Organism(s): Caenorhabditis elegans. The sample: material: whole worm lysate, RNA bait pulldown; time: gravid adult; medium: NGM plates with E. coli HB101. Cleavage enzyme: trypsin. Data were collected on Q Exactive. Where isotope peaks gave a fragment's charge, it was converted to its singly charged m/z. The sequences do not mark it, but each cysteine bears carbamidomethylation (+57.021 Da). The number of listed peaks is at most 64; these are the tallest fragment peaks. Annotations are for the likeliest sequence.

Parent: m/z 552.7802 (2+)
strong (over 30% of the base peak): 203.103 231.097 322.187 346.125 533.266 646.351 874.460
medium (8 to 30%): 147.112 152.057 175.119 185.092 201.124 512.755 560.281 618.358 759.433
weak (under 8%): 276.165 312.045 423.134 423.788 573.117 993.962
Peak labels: 175.119 is y1, 203.103 is a2, 231.097 is b2, 276.165 is y2, 346.125 is b3, 533.266 is y4, 646.351 is y5, 759.433 is y6, 874.460 is y7
Sequences that fit:
  TEDLLQETR	99%
Mods: none; Calculated mass: 1103.5459 Da; Precursor error: -0.0 ppm; Intensity explained: 67%; Cleavages seen: 6 of 8; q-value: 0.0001; Taxon: Caenorhabditis elegans; Measured neutral mass: 1103.546 Da; Order not fixed by the main ion series: T1-E2, Q6-E7